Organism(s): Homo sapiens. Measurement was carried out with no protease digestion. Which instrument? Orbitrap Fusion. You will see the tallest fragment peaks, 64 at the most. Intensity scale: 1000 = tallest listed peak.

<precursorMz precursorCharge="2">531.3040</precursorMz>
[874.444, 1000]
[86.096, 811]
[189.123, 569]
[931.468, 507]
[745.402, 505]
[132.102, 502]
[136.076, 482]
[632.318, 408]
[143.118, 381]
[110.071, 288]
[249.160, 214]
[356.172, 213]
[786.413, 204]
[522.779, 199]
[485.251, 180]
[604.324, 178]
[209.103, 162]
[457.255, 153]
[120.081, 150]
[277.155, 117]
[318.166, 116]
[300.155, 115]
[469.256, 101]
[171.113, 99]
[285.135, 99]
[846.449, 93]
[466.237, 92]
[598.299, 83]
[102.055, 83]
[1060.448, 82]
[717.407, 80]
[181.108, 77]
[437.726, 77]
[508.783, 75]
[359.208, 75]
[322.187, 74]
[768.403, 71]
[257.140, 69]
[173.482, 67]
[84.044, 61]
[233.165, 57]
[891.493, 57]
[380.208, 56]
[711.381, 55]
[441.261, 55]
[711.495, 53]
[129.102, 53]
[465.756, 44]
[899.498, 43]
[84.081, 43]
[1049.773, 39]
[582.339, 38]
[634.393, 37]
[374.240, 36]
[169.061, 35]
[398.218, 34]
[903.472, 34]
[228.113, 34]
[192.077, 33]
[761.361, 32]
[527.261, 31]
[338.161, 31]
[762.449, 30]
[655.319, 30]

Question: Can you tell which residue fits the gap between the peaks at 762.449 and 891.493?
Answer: That is a gap of 129.044, so it matches glutamate (E) (residue mass 129.043).

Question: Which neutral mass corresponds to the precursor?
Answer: Multiplying (m/z − 1.00728) by 2 gives a neutral mass of 1060.593 Da.

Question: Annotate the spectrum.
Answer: 84.04 = imm. E-H2O | 84.08 = imm. K-NH3 | 86.10 = imm. L/I | 102.06 = imm. E | 120.08 = imm. F | 132.10 = y1 | 143.12 = a2 | 171.11 = b2 | 300.16 = b3 | 374.24 = y3 | 465.76 = b8²⁺ | 634.39 = y5 | 762.45 = y6 | 891.49 = y7

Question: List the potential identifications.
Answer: GLEQFINKI - 98%
Looks chimeric with: YLAHFIEGL (2+), giving 189.12 = y2 | 277.16 = b2 | 318.17 = y3 | 485.25 = b4 | 632.32 = b5 | 745.40 = b6 | 786.41 = y7 | 874.44 = b7 | 899.50 = y8 | 931.47 = b8